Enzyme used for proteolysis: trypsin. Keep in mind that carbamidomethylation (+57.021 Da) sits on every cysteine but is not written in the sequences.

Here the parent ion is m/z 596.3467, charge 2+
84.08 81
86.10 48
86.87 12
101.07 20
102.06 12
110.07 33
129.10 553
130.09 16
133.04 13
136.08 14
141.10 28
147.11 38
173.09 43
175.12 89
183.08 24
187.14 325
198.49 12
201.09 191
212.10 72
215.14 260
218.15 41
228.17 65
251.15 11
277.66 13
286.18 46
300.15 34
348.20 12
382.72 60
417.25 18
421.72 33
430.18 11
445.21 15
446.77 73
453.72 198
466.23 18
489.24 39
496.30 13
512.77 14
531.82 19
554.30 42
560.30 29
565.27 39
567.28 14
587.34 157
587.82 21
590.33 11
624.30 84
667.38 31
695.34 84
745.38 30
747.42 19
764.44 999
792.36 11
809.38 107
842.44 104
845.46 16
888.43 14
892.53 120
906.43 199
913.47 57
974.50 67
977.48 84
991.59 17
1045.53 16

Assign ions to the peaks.
84.08 = immonium K-NH3, 86.10 = immonium L/I, 102.06 = a1, 110.07 = immonium H, 173.09 = a2, 175.12 = y1, 183.08 = b2-H2O, 201.09 = b2, 228.17 = int(VK), 251.15 = int(IH), 300.15 = b3, 348.20 = int(PIH), 382.72 = y6 2+, 417.25 = y3, 446.77 = y7 2+, 496.30 = y8 2+, 531.82 = y9 2+, 554.30 = y4, 587.34 = parent-H2O 2+, 587.82 = parent-NH3 2+, 590.33 = int(PIHIE), 667.38 = y5, 747.42 = y6-NH3, 764.44 = y6, 892.53 = y7, 991.59 = y8

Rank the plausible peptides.
#1 EAVKPIHIER 99%

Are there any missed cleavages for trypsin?
Zero.

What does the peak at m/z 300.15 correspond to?
Peak at m/z 300.15, assigned b3: the first 3 residues (EAV), charge 1+.

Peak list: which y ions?
y1, y3, y4, y5, y6, y7, y8 and y9.

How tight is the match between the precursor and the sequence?
The calculated m/z is 596.3459, so the error is +1.4 ppm.